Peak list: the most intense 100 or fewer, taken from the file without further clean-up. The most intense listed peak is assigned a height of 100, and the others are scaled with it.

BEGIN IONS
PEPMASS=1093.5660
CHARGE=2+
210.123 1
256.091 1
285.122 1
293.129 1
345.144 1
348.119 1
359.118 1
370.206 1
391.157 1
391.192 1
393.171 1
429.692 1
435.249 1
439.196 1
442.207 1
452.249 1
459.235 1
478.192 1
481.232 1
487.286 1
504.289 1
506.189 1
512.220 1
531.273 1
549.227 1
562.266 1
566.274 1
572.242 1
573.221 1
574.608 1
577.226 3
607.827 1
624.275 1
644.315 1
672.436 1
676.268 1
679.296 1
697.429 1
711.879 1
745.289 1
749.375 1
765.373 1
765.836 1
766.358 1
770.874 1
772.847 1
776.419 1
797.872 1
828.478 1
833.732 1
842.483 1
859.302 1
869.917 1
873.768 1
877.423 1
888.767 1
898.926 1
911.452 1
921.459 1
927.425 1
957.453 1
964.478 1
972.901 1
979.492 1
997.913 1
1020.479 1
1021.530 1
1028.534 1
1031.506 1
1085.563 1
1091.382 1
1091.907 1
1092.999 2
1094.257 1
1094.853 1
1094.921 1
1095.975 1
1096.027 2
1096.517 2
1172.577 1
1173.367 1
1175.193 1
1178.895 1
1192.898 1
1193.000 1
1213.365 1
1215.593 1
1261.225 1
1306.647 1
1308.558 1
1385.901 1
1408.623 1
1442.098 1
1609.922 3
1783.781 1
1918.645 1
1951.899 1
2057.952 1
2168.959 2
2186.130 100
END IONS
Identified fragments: prec (2186.130), y14 (1609.922), b6 (577.226), b4 (359.118), b5 (506.189), y6 (672.436), a5 (478.192), a6 (549.227), b17-17^2+ (898.926)
Best candidate: DEGGFAPNILENKEGLELLK [60%]
Neutral mass: 2185.117 Da

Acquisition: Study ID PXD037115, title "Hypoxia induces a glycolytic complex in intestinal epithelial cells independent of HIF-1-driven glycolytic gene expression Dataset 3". The material is from Homo sapiens. The study asks how hypoxia promotes glycolysis beyond HIF-1-driven transcription of glycolytic enzymes. Rate-limiting glycolytic enzymes were immunoprecipitated from Caco-2 intestinal epithelial cells kept in normoxia or hypoxia (1% O2), and their interactomes were analysed by mass spectrometry. Conditions of this sample: strain: Caco-2; material: cells. Proteins were proteolysed with trypsin. These spectra were measured on Q Exactive. Processing: isotope clusters collapsed and converted to charge 1; other peaks left as measured.